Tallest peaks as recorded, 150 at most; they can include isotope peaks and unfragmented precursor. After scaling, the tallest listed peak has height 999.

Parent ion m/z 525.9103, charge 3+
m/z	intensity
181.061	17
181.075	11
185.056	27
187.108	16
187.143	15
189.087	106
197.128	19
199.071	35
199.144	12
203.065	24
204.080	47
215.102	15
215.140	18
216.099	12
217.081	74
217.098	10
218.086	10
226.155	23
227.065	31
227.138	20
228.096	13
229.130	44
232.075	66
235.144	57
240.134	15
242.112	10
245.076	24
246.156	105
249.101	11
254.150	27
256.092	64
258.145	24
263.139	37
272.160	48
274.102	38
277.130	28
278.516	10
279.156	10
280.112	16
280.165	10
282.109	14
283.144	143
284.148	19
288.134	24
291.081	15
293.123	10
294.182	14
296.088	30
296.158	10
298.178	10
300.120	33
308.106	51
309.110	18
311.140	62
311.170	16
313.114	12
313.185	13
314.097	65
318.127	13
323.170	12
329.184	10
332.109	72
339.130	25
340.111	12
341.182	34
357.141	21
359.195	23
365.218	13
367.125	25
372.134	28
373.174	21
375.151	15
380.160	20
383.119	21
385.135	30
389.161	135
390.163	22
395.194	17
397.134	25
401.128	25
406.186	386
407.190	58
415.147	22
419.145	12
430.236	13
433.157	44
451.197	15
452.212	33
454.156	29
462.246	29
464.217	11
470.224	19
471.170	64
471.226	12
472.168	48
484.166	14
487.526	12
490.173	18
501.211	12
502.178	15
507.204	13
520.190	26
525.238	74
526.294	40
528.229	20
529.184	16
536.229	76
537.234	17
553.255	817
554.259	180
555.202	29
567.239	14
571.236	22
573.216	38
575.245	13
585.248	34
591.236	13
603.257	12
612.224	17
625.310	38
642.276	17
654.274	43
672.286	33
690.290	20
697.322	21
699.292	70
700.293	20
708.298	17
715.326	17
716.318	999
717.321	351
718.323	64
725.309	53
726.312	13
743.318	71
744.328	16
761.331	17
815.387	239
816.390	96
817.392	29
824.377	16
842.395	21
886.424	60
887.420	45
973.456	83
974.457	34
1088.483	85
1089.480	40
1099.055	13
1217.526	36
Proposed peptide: (+57.02)-LTSEDSAVYFC(+57.02)AR
Probability correct: 0.70
Precursor neutral mass: 1574.709 Da
Interpreted peaks: 716.318 -> y5 | 553.255 -> y4 | 406.186 -> y3 | 717.321 -> y5+i | 815.387 -> y6 | 554.259 -> y4+i | 283.144 -> internal YF-28 | 389.161 -> y3-17 | 189.087 -> internal TS | 246.156 -> y2 | 816.390 -> y6+i | 1088.483 -> y9 | 973.456 -> y8 | 536.229 -> y4-17 | 217.081 -> internal SE | 332.109 -> internal SED | 743.318 -> b7-18 | 699.292 -> y5-17 | 232.075 -> internal C(+57.02)A | 314.097 -> internal SED-18 | 471.170 -> internal YFC(+57.02) | 256.092 -> internal DSA-18 | 718.323 -> y5+2i | 311.140 -> internal YF | 886.424 -> y7 | 407.190 -> y3+i | 235.144 -> internal VY-28 | 308.106 -> internal FC(+57.02) | 272.160 -> b2 | 204.080 -> internal C(+57.02)A-28 | 887.420 -> y7+i | 229.130 -> y2-17 | 433.157 -> internal TSED | 1089.480 -> y9+i | 274.102 -> internal DSA | 263.139 -> internal VY | 1217.526 -> y10 | 199.071 -> internal SE-18 | 974.457 -> y8+i | 341.182 -> b3-18 | 585.248 -> b5-18 | 672.286 -> b6-18 | 300.120 -> internal TSE-18 | 227.065 -> internal ED-18 | 817.392 -> y6+2i | 277.130 -> y4^2 | 254.150 -> b2-18 | 185.056 -> internal DS-18 | 245.076 -> internal ED | 258.145 -> internal SAV | 203.065 -> internal DS | 359.195 -> b3 | 390.163 -> y3-17+i | 842.395 -> b8-18 | 373.174 -> internal DSAV | 690.290 -> b6 | 700.293 -> y5-17+i | 470.224 -> b4-18 | 284.148 -> internal YF-28+i | 309.110 -> internal FC(+57.02)+i | 537.234 -> y4-17+i | 761.331 -> b7 | 744.328 -> b7-18+i | 280.112 -> internal FC(+57.02)-28 | 240.134 -> internal SAV-18 | 318.127 -> internal TSE | 603.257 -> b5 | 471.226 -> b4-18+i | 218.086 -> internal SE+i

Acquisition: The digesting enzyme was trypsin. Fragmentation by HCD; spectra measured on Q Exactive.